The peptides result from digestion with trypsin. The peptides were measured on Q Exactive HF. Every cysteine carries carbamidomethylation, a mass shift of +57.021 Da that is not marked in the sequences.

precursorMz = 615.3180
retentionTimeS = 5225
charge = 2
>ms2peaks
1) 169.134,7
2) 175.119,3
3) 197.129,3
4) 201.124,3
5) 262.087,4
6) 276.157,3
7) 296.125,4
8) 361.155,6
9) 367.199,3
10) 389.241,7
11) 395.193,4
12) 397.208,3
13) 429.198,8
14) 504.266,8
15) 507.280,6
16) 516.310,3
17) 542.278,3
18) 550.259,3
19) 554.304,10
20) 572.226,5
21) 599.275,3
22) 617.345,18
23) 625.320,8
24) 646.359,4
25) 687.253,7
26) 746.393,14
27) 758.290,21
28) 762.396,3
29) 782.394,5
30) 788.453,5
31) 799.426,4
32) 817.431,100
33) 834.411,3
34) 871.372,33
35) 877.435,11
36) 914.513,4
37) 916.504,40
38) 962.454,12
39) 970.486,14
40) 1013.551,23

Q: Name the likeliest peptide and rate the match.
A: ESPVAELDIEK (prob. 99%)

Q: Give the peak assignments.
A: 817.431 y7, 916.504 y8, 1013.551 y9, 617.345 y5, 746.393 y6, 625.320 PVAELD internal, 429.198 AELD internal, 504.266 y4, 169.134 PV-CO internal, 389.241 y3, 507.280 y9++, 395.193 b4-H2O, 799.426 y7-H2O, 296.125 b3-H2O, 397.208 PVAE internal, 276.157 y2, 197.129 PV internal, 542.278 y10-NH3++

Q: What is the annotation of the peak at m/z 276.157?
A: The ion y2 accounts for m/z 276.157: the last 2 residues (EK), charge 1+.

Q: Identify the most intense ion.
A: The ion y7 gives the peak at m/z 817.431; it corresponds to the last 7 residues (AELDIEK), charge 1+.